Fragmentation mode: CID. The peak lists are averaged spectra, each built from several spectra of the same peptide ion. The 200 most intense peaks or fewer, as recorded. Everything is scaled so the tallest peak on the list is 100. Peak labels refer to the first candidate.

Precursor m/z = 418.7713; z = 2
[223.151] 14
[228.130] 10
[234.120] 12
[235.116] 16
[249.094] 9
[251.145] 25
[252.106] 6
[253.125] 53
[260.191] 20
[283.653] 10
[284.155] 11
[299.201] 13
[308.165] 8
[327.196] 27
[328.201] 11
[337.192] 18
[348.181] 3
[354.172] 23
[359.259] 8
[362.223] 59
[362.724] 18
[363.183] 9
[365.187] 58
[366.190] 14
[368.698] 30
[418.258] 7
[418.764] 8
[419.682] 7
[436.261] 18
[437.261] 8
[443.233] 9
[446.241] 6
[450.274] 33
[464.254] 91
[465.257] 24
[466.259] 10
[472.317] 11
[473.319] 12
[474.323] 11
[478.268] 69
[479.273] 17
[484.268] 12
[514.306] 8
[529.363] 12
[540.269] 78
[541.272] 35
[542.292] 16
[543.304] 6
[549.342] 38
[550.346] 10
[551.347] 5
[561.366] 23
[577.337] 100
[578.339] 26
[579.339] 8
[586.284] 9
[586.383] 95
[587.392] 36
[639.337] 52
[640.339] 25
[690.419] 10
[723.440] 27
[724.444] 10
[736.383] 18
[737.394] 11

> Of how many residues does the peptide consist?
It has 8 residues.

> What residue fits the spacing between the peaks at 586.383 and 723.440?
Peak-to-peak difference 137.057; matches histidine (H), residue mass 137.059.

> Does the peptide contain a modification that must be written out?
None.

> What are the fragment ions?
mz,ion
223.15,a2
228.13,internal-GGL
251.15,b2
252.11,internal-HGG
260.19,y2
308.17,b3
327.20,internal-GGLV
328.20,internal-GGLV iso1
337.19,a4
359.26,y3
362.22,y7^2
362.72,y7^2 iso1
365.19,b4
366.19,b4 iso1
418.76,prec^2
450.27,a5
478.27,b5
479.27,b5 iso1
529.36,y5
549.34,a6
550.35,a6 iso1
551.35,a6 iso2
577.34,b6
578.34,b6 iso1
579.34,b6 iso2
586.38,y6
587.39,y6 iso1
690.42,b7
723.44,y7
724.44,y7 iso1

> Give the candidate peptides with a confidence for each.
LHGGLVIK (confident)

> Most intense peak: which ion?
The peak at m/z 577.337 comes from b6, that is, the first 6 residues (LHGGLV), charge 1+.